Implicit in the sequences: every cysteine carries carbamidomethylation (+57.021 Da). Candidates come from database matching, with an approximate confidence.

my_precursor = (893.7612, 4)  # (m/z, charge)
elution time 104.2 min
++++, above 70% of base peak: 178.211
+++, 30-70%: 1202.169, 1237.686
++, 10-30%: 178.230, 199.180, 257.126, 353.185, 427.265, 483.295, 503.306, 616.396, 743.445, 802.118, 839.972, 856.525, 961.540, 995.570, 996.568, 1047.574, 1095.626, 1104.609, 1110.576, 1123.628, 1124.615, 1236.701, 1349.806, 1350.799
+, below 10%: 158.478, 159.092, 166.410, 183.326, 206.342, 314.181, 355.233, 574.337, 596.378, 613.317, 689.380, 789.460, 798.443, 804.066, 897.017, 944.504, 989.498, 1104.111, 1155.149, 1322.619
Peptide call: LLQQLFLK[GG]APVNTAELTDLLIQQNHIGSVIK [very high, 99%]
Mods: a diglycine remnant of ubiquitin on K8; Precursor mass error: +0.5 ppm; Matched intensity: 51%; Cleavages seen: 16 of 30; Protein: BRCA2 and CDKN1A-interacting protein (BCCIP, Q9P287); Protein positions: 77-107; Protein's organism: Homo sapiens; Observed mass: 3571.016 Da; Order not fixed by the main ion series: L1-Q3, P10-V11, N12-T13, A14-L16, D18-L19, Q23-H25, I26-K31
Fragment matches:
| m/z | ion |
|---|---|
| 199.180 | a2 |
| 257.126 | int QQ |
| 314.181 | int K[GG]A |
| 355.233 | b3 |
| 427.265 | int LK[GG]A |
| 483.295 | b4 |
| 574.337 | int FLK[GG]A |
| 596.378 | b5 |
| 616.396 | y6 |
| 743.445 | b6 |
| 789.460 | y14^2 |
| 839.972 | y15^2 |
| 856.525 | b7 |
| 995.570 | y9 |
| 996.568 | y18^2 |
| 1104.111 | y20^2 |
| 1104.609 | y20^2 M+1 |
| 1123.628 | y10 |
| 1202.169 | y22^2 |
| 1236.701 | y11 |
| 1237.686 | y23^2 |
| 1349.806 | y12 |
| 1350.799 | y12 M+1 |

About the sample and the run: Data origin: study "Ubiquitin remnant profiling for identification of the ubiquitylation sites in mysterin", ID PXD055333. The sample under study is from Homo sapiens. Conditions of this sample: strain: HEK293T; material: cells; genotype: mysterin RING finger mutant (H4014N) overexpression; extract: K-ε-GG ubiquitin remnant peptide enrichment. Protease for the digest: trypsin. For these measurements the instrument was Orbitrap Fusion Lumos and fragmentation was done by HCD.